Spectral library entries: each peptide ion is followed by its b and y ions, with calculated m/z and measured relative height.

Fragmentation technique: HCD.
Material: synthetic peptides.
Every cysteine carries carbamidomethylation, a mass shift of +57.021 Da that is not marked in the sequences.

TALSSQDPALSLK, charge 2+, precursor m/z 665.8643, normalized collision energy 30
    1045.552: 100 <y10>
    628.403: 83 <y6>
    173.092: 79 <b2>
    958.520: 53 <y9>
    743.430: 32 <y7>
    347.229: 24 <y3>
    1158.636: 24 <y11>
    286.176: 22 <b3>
    871.488: 19 <y8>
    373.208: 9 <b4>
    460.313: 8 <y4>
    147.113: 7 <y1>
    260.197: 6 <y2>
    579.822: 6 <y11 2+>
    479.764: 5 <y9 2+>
    523.280: 3 <y10 2+>
    531.350: 3 <y5>
    436.248: 2 <y8 2+>
    703.326: 2 <b7>
    588.299: 1 <b6>
    984.500: 1 <b10>

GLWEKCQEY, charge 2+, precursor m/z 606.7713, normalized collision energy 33
    182.081: 100 <y1>
    727.308: 73 <y5>
    856.351: 57 <y6>
    171.113: 33 <b2>
    1042.430: 32 <y7>
    902.419: 23 <b7>
    599.213: 22 <y4>
    357.192: 21 <b3>
    774.360: 17 <b6>
    486.235: 15 <b4>
    521.719: 12 <y7 2+>
    1031.462: 10 <b8>
    439.182: 6 <y3>
    311.124: 5 <y2>
    614.330: 4 <b5>

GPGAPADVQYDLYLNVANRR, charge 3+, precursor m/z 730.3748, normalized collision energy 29
    953.992: 100 <y16 2+>
    283.140: 34 <b4>
    212.103: 33 <b3>
    812.434: 14 <y13 2+>
    1018.021: 12 <y18 2+>
    155.081: 10 <b2>
    869.947: 9 <y14 2+>
    905.466: 8 <y15 2+>
    559.825: 7 <y9 2+>
    762.900: 5 <y12 2+>
    175.119: 3 <y1>
    698.870: 3 <y11 2+>
    989.511: 3 <y17 2+>
    1118.643: 2 <y9>
    380.193: 1 <b5>
    617.339: 1 <y10 2+>

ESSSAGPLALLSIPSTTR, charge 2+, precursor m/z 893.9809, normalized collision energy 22
    561.299: 100 <y5>
    761.415: 34 <y7>
    874.499: 27 <y8>
    987.583: 25 <y9>
    674.383: 17 <y6>
    1325.779: 17 <y13>
    1268.757: 14 <y12>
    1226.663: 13 <b13>
    913.463: 11 <b10>
    1026.547: 11 <b11>
    800.378: 10 <b9>
    1058.620: 10 <y10>
    663.393: 8 <y13 2+>
    634.882: 7 <y12 2+>
    462.183: 6 <b5>
    519.205: 6 <b6>
    785.944: 6 <y16 2+>
    1113.579: 6 <b12>
    742.428: 5 <y15 2+>
    729.341: 4 <b8>
    175.119: 2 <y1>
    276.167: 2 <y2>
    464.246: 2 <y4>
    698.912: 2 <y14 2+>
    1396.816: 2 <y14>
    377.214: 1 <y3>
    391.146: 1 <b4>

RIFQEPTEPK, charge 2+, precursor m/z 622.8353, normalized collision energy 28
    244.166: 100 <y2>
    1001.505: 71 <b8>
    674.362: 24 <b5>
    571.309: 13 <y5>
    872.462: 8 <b7>
    147.113: 5 <y1>
    545.319: 4 <b4>
    373.208: 3 <y3>
    270.192: 1 <b2>
    386.211: 1 <b6 2+>
    417.261: 1 <b3>
    700.351: 1 <y6>
    828.410: 1 <y7>

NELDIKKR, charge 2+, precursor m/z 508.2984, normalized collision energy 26
    772.504: 100 <y6>
    659.420: 89 <y5>
    244.093: 87 <b2>
    386.756: 71 <y6 2+>
    544.393: 31 <y4>
    451.277: 29 <y7 2+>
    472.204: 28 <b4>
    175.119: 24 <y1>
    357.177: 24 <b3>
    431.309: 23 <y3>
    303.214: 17 <y2>
    841.478: 16 <b7>
    901.547: 7 <y7>
    585.288: 6 <b5>

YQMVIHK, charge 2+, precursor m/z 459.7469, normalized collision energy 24
    627.365: 100 <y5>
    292.129: 56 <b2>
    147.113: 35 <y1>
    284.172: 23 <y2>
    755.423: 14 <y6>
    496.324: 13 <y4>
    397.256: 9 <y3>
    423.170: 9 <b3>
    378.215: 4 <y6 2+>
    522.238: 4 <b4>

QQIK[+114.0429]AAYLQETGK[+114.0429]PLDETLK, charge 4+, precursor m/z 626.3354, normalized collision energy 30
    815.451: 100 <y7>
    408.229: 28 <y7 2+>
    605.314: 18 <y5>
    793.425: 11 <y13 2+>
    147.113: 9 <y1>
    608.333: 8 <y10 2+>
    718.398: 8 <y6>
    874.957: 8 <y14 2+>
    257.124: 7 <b2>
    490.287: 7 <y4>
    736.883: 7 <y12 2+>
    361.245: 5 <y3>
    1114.610: 5 <y9>
    1215.658: 5 <y10>
    370.208: 4 <b3>
    529.298: 4 <y8 2+>
    459.246: 3 <b7 2+>
    607.319: 3 <y15 3+>
    672.854: 3 <y11 2+>
    749.406: 3 <y18 3+>
    910.475: 3 <y15 2+>
    917.484: 3 <b7>
    1344.701: 3 <y11>
    260.197: 2 <y2>
    557.809: 2 <y9 2+>
    579.817: 2 <b9 2+>
    612.346: 2 <b4>
    644.338: 2 <b10 2+>
    711.711: 2 <y17 3+>
    723.373: 2 <b12 2+>
    754.421: 2 <b6>
    1057.589: 2 <y8>
    306.677: 1 <b4 2+>
    342.195: 1 <b5 2+>
    359.703: 1 <y6 2+>
    683.383: 1 <b5>
    1030.568: 1 <b8>

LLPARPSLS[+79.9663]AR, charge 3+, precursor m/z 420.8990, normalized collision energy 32
    175.119: 100 <y1>
    246.156: 78 <y2>
    227.175: 72 <b2>
    517.761: 18 <y9 2+>

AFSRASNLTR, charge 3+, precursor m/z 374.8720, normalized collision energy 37
    175.119: 100 <y1>
    452.752: 97 <y8 2+>
    661.363: 52 <y6>
    276.167: 40 <y2>
    526.286: 33 <y9 2+>
    590.326: 28 <y5>
    389.251: 20 <y3>
    503.294: 14 <y4>
    219.113: 8 <b2>
    409.236: 8 <y7 2+>
    462.246: 6 <b4>
    734.358: 4 <b7>
    533.283: 2 <b5>
    620.315: 2 <b6>

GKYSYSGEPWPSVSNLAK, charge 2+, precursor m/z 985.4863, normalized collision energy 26
    1098.594: 100 <y10>
    815.462: 62 <y8>
    872.378: 52 <b8>
    1155.510: 29 <b10>
    1371.690: 29 <y13>
    1284.658: 24 <y12>
    532.309: 19 <y5>
    186.124: 14 <b2>
    436.219: 14 <b4>
    599.282: 14 <b5>
    1621.786: 14 <y15>
    218.150: 10 <y2>
    349.187: 10 <b3>
    686.314: 10 <b6>
    1534.754: 10 <y14>
    631.377: 5 <y6>
    892.928: 5 <y16 2+>
    1227.637: 5 <y11>
    1438.664: 5 <b13>